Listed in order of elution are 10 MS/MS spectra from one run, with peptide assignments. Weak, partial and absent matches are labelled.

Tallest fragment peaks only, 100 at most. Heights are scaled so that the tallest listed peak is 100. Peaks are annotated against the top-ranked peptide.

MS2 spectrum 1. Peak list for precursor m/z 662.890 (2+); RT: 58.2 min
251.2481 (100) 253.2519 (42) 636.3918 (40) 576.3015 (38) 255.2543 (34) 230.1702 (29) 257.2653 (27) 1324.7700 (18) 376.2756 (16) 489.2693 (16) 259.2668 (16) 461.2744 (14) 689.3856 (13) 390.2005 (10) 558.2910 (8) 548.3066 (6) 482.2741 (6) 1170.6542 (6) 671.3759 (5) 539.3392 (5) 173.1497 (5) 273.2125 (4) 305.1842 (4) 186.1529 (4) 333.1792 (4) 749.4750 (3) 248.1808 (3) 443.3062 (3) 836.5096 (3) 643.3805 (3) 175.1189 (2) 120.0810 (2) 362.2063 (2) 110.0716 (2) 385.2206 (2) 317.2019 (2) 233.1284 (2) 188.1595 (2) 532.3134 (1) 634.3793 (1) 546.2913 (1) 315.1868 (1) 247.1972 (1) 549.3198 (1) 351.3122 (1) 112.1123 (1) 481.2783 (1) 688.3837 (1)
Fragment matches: y1 +K[+229.1629] at 376.2756; y2 +Y at 539.3392; y3 +P at 636.3918; y4 +I at 749.4750; y5 +S at 836.5096; b1 +[+229.1629]-C at 333.1792; b2 +G at 390.2005; b3 +V at 489.2693; b4 +S at 576.3015; b5 +I at 689.3856; b4-H2O at 558.2910; b5-H2O at 671.3759; a1 at 305.1842; a2 at 362.2063; a3 at 461.2744; a4 at 548.3066; prec at 1324.7700; intact tag at 230.1702
Candidates:
#1 [+229.1629]-CGVSIPYK[+229.1629] (prob. 0.90)

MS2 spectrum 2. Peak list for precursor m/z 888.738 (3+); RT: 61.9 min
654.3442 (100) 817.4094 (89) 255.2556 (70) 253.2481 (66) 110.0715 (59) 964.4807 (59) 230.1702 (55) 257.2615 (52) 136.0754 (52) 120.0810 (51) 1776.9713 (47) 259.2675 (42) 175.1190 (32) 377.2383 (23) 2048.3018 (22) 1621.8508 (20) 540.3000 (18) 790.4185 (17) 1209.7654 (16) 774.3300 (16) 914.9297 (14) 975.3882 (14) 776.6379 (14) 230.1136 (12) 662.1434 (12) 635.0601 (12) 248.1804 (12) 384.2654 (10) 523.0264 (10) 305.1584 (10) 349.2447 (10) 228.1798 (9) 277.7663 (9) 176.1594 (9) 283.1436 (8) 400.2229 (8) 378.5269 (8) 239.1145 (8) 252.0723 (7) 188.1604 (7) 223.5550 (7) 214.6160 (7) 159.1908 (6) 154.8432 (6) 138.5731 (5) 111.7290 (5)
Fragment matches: y1 +R at 175.1190; b1 +[+229.1629]-F at 377.2383; b2 +Y at 540.3000; b3 +N at 654.3442; b4 +Y at 817.4094; b5 +F at 964.4807; a1 at 349.2447; int. TQ at 230.1136; Imm-H at 110.0715; Imm-F at 120.0810; Imm-Y at 136.0754; intact tag at 230.1702
Candidates:
#1 [+229.1629]-FYNYFLTQLHEM[+15.9949]QNHC[+45.9877]ER (prob. 0.70)

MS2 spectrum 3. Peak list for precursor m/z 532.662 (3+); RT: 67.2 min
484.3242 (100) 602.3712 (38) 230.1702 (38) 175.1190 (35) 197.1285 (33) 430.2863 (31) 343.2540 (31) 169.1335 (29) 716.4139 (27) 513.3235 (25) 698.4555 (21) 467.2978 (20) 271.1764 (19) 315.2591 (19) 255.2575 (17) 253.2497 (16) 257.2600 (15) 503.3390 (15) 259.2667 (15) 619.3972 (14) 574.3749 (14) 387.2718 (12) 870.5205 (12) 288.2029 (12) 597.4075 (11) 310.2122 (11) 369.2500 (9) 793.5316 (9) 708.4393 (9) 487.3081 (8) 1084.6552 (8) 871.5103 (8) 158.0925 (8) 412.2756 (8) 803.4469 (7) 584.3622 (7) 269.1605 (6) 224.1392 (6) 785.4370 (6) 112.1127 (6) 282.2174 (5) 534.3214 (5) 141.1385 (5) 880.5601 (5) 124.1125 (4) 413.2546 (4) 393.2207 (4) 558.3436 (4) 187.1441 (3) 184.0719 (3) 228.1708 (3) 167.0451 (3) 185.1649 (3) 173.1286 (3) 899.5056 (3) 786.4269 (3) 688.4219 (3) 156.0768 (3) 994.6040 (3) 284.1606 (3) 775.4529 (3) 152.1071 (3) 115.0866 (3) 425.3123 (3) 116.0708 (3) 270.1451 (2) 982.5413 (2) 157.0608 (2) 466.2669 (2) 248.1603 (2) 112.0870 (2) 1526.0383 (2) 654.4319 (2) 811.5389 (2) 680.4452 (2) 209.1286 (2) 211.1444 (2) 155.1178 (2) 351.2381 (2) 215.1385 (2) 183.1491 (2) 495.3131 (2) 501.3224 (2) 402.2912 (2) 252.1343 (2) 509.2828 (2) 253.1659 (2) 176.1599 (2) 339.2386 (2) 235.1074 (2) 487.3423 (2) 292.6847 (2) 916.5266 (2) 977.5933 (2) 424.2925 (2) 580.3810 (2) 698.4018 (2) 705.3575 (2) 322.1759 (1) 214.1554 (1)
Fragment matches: -
Candidates: not identified

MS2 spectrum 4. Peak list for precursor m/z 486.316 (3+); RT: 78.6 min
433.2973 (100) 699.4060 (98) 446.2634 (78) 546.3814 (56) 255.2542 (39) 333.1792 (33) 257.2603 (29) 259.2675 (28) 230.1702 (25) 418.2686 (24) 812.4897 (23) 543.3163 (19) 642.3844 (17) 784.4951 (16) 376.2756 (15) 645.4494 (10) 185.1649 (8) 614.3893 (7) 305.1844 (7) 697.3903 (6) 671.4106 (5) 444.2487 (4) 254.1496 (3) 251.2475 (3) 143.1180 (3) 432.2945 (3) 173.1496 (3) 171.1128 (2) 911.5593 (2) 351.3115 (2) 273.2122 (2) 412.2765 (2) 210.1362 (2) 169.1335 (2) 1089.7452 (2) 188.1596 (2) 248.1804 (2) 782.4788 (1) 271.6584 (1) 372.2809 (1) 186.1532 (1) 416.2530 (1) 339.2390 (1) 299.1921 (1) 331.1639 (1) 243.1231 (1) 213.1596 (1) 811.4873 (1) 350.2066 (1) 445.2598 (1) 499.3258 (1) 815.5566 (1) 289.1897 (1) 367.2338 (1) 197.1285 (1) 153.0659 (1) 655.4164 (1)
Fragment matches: y1 +K[+229.1629] at 376.2756; y2 +G at 433.2973; y3 +I at 546.3814; y4 +V at 645.4494; y6 +GL at 815.5566; b1 +[+229.1629]-C at 333.1792; b2 +I at 446.2634; b3 +P at 543.3163; b4 +V at 642.3844; b5 +G at 699.4060; b6 +L at 812.4897; b7 +V at 911.5593; a1 at 305.1844; a2 at 418.2686; a4 at 614.3893; a5 at 671.4106; a6 at 784.4951; int. GL-CO at 143.1180; int. PV-CO at 169.1335; int. GL at 171.1128; int. LV-CO at 185.1649; int. PV at 197.1285; int. LV at 213.1596; int. PVG at 254.1496; int. IPVG at 367.2338; intact tag at 230.1702
Candidates:
#1 [+229.1629]-CIPVGLVIGK[+229.1629] (prob. 0.90)

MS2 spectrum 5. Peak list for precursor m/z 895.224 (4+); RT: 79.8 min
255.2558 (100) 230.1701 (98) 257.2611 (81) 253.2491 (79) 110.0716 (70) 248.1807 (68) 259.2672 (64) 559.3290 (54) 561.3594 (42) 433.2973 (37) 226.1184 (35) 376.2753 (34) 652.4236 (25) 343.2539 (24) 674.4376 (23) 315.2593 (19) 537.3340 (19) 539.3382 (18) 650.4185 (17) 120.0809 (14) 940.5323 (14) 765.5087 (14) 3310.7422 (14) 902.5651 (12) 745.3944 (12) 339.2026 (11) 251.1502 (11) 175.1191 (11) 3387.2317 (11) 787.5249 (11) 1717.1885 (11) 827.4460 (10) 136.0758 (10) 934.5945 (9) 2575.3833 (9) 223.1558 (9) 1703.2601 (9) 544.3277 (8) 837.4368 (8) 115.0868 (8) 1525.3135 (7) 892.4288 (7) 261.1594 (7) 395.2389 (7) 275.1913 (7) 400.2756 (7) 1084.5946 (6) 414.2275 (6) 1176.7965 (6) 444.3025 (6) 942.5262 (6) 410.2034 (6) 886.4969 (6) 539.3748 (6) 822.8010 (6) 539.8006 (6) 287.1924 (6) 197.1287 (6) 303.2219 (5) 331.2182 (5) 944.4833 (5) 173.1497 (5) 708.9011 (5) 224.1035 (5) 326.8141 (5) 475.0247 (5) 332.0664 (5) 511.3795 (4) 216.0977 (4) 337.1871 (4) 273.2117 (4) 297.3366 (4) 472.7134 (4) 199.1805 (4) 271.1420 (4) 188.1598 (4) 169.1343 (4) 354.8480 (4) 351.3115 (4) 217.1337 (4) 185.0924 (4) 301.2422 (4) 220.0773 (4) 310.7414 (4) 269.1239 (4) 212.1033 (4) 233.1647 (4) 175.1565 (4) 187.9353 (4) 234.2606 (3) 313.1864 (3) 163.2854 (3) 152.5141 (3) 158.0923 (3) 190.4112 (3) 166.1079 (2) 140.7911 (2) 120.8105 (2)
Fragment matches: y1 +K[+229.1629] at 376.2753; y2 +Y at 539.3382; y3 +I at 652.4236; y4 +I at 765.5087; y5 +H at 902.5651; b1 +[+229.1629]-I at 343.2539; b3 +PV at 539.3748; b5 +C[+45.9877]G at 745.3944; b6 +M[+15.9949] at 892.4288; a1 at 315.2593; a3 at 511.3795; Imm-H at 110.0716; Imm-Y at 136.0758; intact tag at 230.1701
Candidates:
#1 [+229.1629]-IPVC[+45.9877]GM[+15.9949]ISQYN[+0.9840]LTQHEGITNLAHIIYK[+229.1629] (prob. 0.35)
#2 [+229.1629]-IPVC[+45.9877]GM[+15.9949]ISQYNLTQHEGITNLAHIIYK[+229.1629] via the M+1 peak (prob. 0.25)
#3 [+229.1629]-IPVC[+45.9877]GM[+15.9949]ISQYNLTQHEGITN[+0.9840]LAHIIYK[+229.1629] (prob. 0.15)
#4 [+229.1629]-IPVC[+45.9877]GM[+15.9949]ISQ[+0.9840]YNLTQHEGITNLAHIIYK[+229.1629] (prob. 0.05)
A deamidated peptide is hard to tell from a heavier isotope of the unmodified one.

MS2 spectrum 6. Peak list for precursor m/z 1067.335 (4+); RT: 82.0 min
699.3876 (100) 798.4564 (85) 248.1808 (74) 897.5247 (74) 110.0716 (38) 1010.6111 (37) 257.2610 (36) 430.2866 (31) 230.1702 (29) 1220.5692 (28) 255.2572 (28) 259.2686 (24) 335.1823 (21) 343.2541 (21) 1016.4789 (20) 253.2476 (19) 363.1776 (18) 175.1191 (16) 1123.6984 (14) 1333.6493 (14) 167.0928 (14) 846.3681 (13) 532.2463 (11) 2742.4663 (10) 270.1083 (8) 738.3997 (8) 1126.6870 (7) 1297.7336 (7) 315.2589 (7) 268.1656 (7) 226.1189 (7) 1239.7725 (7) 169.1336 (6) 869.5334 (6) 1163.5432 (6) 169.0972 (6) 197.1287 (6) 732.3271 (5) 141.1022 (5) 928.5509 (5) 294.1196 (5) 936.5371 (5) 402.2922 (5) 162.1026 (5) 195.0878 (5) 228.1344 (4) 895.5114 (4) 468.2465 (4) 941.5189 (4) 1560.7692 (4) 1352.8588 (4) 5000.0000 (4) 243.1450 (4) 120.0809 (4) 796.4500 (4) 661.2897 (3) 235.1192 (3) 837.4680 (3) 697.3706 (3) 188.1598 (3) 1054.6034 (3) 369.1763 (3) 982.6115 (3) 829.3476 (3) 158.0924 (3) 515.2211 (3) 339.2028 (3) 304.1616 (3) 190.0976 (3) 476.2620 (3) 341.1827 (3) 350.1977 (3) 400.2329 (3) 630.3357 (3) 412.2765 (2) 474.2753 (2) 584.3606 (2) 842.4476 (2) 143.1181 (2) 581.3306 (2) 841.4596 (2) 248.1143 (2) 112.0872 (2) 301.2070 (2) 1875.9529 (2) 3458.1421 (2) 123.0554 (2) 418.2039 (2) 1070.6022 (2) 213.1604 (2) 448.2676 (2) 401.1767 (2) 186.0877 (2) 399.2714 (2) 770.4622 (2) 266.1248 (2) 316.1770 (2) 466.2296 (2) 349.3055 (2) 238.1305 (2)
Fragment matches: y1 +R at 175.1191; y2 +Q[Deamidated] at 304.1616; y3 +N at 418.2039; y4 +N at 532.2463; y5 +E at 661.2897; y6 +A at 732.3271; y7 +N at 846.3681; y9 +GI at 1016.4789; y10 +F at 1163.5432; y11 +G at 1220.5692; y12 +L at 1333.6493; b1 +[TMT6plex]-L at 343.2541; b2 +S at 430.2866; y1-NH3 at 158.0924; y3-NH3 at 401.1767; y4-NH3 at 515.2211; y7-NH3 at 829.3476; b2-H2O at 412.2765; b11-H2O at 1297.7336; a1 at 315.2589; a2 at 402.2922; int. PAG at 226.1189; int. AGH at 266.1248; int. PVA at 268.1656; int. IPAG at 339.2028; int. PAGH at 363.1776; Imm-H at 110.0716; Imm-R-NH3 at 112.0872; Imm-F at 120.0809; intact tag at 230.1702
Candidates:
#1 [TMT6plex]-LSSGDVFVIPAGHPVAVK[TMT6plex]ASSNLDLLGFGINAENNQ[Deamidated]R (prob. 0.90)

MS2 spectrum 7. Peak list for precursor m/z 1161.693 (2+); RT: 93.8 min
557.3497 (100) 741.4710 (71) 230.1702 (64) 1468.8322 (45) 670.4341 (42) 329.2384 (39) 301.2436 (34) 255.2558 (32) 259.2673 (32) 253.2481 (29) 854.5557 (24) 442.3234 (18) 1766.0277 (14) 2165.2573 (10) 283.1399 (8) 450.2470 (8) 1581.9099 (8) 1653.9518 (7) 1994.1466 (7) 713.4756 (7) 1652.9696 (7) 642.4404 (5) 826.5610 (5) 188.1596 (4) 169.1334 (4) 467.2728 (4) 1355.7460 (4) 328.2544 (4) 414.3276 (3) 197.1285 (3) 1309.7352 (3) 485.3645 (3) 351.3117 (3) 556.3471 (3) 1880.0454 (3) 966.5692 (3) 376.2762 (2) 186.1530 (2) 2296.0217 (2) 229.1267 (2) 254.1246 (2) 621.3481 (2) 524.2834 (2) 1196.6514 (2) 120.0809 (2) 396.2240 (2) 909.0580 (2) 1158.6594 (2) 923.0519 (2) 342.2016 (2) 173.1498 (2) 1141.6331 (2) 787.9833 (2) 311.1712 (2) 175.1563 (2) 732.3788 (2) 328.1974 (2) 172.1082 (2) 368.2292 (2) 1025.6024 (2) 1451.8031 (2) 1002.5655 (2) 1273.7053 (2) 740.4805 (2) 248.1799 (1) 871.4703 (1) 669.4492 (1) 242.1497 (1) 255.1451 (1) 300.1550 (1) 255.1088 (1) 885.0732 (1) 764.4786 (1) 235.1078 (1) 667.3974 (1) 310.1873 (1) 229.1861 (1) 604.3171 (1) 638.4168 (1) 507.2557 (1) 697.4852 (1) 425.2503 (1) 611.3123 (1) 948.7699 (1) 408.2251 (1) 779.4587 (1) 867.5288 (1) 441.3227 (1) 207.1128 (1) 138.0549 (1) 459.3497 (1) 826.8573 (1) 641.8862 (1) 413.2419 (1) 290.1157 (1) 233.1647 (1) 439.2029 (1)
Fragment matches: y9 at 1002.5655; y10 +R at 1158.6594; y13 +PVN at 1468.8322; y14 +I at 1581.9099; y16 +LA at 1766.0277; y18 +LD at 1994.1466; b1 +[TMT6plex]-V at 329.2384; b2 +L at 442.3234; b3 +D at 557.3497; b4 +L at 670.4341; b5 +A at 741.4710; b6 +I at 854.5557; y10-NH3 at 1141.6331; y13-NH3 at 1451.8031; a1 at 301.2436; a2 at 414.3276; a4 at 642.4404; a5 at 713.4756; a6 at 826.5610; int. PV-CO at 169.1334; int. PV at 197.1285; int. SF-CO at 207.1128; int. SF at 235.1078; int. QL at 242.1497; int. PGQ at 283.1399; int. DLA at 300.1550; int. PVN at 311.1712; int. LDL at 342.2016; int. PGQL at 396.2240; int. LDLA at 413.2419; int. PVNR at 467.2728; int. PGQLQ at 524.2834; int. PGQLQS at 611.3123; int. PVNRPG at 621.3481; Imm-F at 120.0809; intact tag at 230.1702
Candidates:
#1 [TMT6plex]-VLDLAIPVNRPGQLQSFLL (prob. 0.45)
#2 [TMT6plex]-VLDLAIPVNRPGQIQSFLL (prob. 0.45)
Mass alone cannot separate the I and L versions.

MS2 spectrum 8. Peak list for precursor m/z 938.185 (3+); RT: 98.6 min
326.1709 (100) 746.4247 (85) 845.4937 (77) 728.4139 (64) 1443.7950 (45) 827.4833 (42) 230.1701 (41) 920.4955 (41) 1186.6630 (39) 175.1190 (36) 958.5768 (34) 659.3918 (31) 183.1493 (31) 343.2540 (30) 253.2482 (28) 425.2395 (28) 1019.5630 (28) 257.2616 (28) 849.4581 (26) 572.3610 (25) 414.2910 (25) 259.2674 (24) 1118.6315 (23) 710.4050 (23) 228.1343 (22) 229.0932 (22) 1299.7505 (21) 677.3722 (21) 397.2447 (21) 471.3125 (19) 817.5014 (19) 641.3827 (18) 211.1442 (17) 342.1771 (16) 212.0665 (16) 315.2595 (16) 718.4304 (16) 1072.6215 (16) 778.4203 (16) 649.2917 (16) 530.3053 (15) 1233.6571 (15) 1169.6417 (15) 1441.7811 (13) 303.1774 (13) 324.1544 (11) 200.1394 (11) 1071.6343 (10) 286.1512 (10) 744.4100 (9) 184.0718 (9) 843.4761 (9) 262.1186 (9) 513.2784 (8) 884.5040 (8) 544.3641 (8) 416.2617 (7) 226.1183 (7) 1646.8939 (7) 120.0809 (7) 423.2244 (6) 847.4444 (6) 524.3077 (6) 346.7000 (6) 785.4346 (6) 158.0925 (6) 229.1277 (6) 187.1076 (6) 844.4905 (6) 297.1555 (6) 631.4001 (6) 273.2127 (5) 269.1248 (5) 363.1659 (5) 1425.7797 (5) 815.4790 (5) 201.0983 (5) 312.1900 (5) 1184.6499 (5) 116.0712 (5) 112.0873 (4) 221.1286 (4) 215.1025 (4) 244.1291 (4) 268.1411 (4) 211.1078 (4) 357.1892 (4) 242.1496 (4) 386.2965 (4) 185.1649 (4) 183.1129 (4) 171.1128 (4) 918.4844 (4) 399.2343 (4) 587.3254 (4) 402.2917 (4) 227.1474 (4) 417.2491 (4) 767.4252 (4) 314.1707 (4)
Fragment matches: -
Candidates: unidentified

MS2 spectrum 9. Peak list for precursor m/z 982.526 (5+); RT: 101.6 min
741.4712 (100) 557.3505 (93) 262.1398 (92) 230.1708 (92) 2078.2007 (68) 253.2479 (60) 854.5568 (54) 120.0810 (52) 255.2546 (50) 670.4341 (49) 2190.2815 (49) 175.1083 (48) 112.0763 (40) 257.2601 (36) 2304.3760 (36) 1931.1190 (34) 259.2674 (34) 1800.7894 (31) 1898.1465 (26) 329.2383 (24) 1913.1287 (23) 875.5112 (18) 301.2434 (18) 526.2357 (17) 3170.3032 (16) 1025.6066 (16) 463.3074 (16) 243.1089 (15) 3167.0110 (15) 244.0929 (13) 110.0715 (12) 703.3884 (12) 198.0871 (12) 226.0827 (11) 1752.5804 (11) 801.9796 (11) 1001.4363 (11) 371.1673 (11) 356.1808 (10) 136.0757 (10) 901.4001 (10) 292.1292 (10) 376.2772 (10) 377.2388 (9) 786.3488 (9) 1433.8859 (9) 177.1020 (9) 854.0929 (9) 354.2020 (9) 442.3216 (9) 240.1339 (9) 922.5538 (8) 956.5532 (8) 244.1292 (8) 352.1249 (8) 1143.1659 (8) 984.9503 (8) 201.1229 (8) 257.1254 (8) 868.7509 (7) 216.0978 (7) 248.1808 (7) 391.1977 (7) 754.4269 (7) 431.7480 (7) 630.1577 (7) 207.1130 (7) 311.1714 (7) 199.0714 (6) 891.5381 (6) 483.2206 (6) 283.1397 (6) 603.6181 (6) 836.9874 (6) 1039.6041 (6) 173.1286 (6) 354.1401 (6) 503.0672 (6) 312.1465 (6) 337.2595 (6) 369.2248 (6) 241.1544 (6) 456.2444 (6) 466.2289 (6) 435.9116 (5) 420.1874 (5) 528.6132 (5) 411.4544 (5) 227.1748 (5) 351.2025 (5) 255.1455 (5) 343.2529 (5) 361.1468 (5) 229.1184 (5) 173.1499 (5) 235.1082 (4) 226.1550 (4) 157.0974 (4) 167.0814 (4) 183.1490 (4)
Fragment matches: y3 +PPR at 369.2248; y7 at 875.5112; y15 at 1898.1465; b1 +[+229.1629]-F at 377.2388; b2 +C[+45.9877] at 526.2357; b4 +PY at 786.3488; b6 +NT at 1001.4363; b13 at 1800.7894; y2-NH3 at 255.1455; Imm-H at 110.0715; Imm-F at 120.0810; Imm-Y at 136.0757; intact tag at 230.1708
Candidates:
#1 [+229.1629]-FC[+45.9877]PYNTVLYDHGDPSINTVLTAPTDK[+229.1629]PGVALLDFVIFPPR via the M+1 peak (prob. 0.55)
#2 [+229.1629]-FC[+45.9877]PYNTVLYDHGDPSIN[+0.9840]TVLTAPTDK[+229.1629]PGVALLDFVIFPPR (prob. 0.05)
A deamidated peptide is hard to tell from a heavier isotope of the unmodified one.

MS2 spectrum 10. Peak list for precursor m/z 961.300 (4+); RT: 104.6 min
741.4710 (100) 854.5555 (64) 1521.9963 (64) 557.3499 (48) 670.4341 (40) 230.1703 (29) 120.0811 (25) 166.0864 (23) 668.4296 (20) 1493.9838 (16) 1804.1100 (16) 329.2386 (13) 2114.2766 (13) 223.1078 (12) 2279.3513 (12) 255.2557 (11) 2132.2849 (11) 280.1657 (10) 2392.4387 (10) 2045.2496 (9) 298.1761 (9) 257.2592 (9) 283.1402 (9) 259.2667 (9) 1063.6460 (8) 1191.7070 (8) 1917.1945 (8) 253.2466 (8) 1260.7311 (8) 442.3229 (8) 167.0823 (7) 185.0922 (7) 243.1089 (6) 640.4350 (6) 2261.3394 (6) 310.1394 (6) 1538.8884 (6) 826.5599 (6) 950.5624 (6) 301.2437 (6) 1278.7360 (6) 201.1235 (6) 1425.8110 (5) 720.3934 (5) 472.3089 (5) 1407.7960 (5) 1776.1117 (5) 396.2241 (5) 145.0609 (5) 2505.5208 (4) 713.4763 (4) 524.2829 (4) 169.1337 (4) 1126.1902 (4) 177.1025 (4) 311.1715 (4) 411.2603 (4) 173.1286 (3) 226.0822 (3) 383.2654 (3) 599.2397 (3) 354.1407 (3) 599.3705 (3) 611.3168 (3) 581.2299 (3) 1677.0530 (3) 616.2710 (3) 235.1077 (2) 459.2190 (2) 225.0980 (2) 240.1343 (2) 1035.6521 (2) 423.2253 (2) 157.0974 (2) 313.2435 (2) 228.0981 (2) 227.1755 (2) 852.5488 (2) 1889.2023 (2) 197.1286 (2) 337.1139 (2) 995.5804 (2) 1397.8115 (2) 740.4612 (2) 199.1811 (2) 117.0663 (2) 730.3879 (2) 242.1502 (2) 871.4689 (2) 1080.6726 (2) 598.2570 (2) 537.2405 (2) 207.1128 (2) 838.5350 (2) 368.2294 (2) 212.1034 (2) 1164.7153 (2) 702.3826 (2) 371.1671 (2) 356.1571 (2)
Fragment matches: b1 +[TMT6plex]-V at 329.2386; b2 +L at 442.3229; b3 +D at 557.3499; b4 +L at 670.4341; b5 +A at 741.4710; b6 +I at 854.5555; b9 +PVN at 1164.7153; y2-H2O at 145.0609; a1 at 301.2437; a5 at 713.4763; a6 at 826.5599; int. PGQ at 283.1402; int. PVN at 311.1715; int. NQQ at 371.1671; int. PGQL at 396.2241; int. PGQLQ at 524.2829; int. PGQLQS at 611.3168; Imm-F at 120.0811; intact tag at 230.1703
Candidates:
#1 [TMT6plex]-VLDLAIPVNRPGQLQSFLLSGNK[TMT6plex]NQQNYLSG (prob. 0.60)

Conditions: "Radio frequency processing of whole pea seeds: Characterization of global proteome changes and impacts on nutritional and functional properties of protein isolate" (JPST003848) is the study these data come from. Organism of origin: Lathyrus oleraceus subsp. oleraceus. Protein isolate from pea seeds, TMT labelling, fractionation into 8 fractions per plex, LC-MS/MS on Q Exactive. The sample: material: seed protein isolate. The digestion used trypsin. The instrument in this experiment was Q Exactive.